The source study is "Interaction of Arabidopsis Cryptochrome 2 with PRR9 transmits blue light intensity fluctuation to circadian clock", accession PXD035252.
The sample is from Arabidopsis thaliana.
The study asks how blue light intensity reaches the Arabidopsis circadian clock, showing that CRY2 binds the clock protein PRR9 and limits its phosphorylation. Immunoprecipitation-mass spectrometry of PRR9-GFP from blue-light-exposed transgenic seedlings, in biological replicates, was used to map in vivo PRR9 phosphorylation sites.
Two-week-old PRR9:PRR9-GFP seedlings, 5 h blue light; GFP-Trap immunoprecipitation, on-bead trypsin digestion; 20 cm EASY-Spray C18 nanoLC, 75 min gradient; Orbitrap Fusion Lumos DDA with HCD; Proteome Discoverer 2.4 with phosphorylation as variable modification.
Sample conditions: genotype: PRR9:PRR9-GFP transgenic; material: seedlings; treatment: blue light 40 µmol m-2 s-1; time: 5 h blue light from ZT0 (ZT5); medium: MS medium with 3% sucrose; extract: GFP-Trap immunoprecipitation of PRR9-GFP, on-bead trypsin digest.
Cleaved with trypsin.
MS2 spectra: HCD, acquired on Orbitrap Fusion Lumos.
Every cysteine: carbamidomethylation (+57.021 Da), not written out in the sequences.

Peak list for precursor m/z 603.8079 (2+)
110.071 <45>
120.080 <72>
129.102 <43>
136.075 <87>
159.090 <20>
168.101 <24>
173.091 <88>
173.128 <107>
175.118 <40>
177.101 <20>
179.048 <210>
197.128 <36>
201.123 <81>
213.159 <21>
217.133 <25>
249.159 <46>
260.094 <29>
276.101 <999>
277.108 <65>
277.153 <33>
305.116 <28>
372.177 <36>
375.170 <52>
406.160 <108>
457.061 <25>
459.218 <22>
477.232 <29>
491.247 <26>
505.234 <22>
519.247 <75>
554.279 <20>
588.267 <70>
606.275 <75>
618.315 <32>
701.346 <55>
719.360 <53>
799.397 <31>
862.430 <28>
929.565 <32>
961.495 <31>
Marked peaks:
179.048	y(1)
276.101	y(2)
375.170	y(3)
201.123	b(2)
477.232	b(4)
606.275	b(5)
719.360	b(6)
459.218	b(4)-H2O
588.267	b(5)-H2O
701.346	b(6)-H2O
173.128	a(2)
197.128	internal-VP
213.159	internal-IV
372.177	internal-EEI
406.160	internal-FEE
519.247	internal-FEEI
120.080	imm F
Peptide call: TVFEEIIVPC - confident, 99%
Modifications: only the fixed ones; Theoretical neutral mass: 1205.6002 Da; Precursor mass error: +0.9 ppm; Explained intensity: 71%; Backbone bonds with an ion: 7 of 9; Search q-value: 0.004; Observed mass: 1205.601 Da; Order taken from the database: T1-V2, F3-E4